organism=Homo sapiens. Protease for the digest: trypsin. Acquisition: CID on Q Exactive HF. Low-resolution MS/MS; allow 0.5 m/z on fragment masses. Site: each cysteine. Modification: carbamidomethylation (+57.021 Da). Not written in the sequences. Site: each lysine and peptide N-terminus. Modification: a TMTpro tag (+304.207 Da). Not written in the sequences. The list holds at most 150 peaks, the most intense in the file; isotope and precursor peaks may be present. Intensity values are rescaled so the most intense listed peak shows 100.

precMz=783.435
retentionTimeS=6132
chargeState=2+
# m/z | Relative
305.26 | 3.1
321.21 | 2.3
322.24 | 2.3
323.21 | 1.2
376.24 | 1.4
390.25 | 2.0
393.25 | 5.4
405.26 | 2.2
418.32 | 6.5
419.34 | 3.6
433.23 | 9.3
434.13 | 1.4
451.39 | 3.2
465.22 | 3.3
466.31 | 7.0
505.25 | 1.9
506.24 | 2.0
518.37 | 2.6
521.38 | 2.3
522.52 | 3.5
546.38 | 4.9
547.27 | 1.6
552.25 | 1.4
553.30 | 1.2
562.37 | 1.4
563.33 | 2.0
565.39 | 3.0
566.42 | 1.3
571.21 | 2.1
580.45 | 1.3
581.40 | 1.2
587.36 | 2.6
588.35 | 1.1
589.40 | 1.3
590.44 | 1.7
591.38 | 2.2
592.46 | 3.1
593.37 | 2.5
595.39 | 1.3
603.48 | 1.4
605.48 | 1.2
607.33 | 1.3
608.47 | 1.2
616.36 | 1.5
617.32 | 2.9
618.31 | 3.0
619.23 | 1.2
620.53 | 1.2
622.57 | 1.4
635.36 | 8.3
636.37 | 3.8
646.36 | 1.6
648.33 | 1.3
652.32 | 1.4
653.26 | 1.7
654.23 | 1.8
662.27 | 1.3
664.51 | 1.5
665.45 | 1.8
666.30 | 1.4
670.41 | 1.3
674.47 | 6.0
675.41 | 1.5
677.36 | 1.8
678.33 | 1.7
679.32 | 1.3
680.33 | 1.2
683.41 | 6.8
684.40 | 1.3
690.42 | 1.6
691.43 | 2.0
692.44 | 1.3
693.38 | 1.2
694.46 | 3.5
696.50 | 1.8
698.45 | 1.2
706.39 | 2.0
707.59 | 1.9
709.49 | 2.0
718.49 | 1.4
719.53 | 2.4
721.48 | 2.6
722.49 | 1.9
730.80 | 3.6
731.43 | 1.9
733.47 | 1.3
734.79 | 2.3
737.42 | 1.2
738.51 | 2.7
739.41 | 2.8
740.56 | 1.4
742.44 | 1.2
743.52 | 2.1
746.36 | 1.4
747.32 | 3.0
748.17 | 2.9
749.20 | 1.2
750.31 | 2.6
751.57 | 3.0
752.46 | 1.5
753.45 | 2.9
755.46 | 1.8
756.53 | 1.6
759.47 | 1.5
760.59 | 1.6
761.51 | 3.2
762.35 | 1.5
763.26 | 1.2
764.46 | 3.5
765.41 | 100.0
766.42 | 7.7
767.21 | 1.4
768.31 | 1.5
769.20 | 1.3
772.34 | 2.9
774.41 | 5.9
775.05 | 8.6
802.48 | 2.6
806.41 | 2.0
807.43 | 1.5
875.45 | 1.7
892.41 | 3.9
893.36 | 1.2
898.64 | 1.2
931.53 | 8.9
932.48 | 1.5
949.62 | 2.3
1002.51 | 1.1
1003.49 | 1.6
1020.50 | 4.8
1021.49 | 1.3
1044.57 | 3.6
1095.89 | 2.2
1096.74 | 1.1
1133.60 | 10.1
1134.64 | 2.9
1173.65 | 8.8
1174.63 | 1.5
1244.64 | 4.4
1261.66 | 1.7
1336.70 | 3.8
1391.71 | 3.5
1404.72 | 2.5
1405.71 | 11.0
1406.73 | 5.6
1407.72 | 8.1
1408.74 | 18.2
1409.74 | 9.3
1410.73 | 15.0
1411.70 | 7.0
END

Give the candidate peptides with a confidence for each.
- QLQQELEAFR	high, 99%

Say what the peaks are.
305.26 (y2-17) | 322.24 (y2) | 393.25 (y3) | 405.26 (a1) | 433.23 (b1) | 434.13 (b1 13C) | 518.37 (a2) | 546.38 (b2) | 547.27 (b2 13C) | 617.32 (y5-18) | 618.31 (y5-17) | 619.23 (y5-17 13C) | 635.36 (y5) | 636.37 (y5 13C) | 674.47 (b3) | 675.41 (b3 13C) | 764.46 (y6) | 802.48 (b4) | 892.41 (y7) | 893.36 (y7 13C) | 931.53 (b5) | 932.48 (b5 13C) | 1020.50 (y8) | 1021.49 (y8 13C) | 1044.57 (b6) | 1133.60 (y9) | 1134.64 (y9 13C) | 1173.65 (b7) | 1174.63 (b7 13C) | 1244.64 (b8) | 1391.71 (b9)

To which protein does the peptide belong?
Tyrosine-protein phosphatase non-receptor type 23 (PTPN23, Q9H3S7), residues 1173 to 1182.

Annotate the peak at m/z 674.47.
The signal at m/z 674.47 corresponds to b3, namely the first 3 residues (QLQ), charge 1+.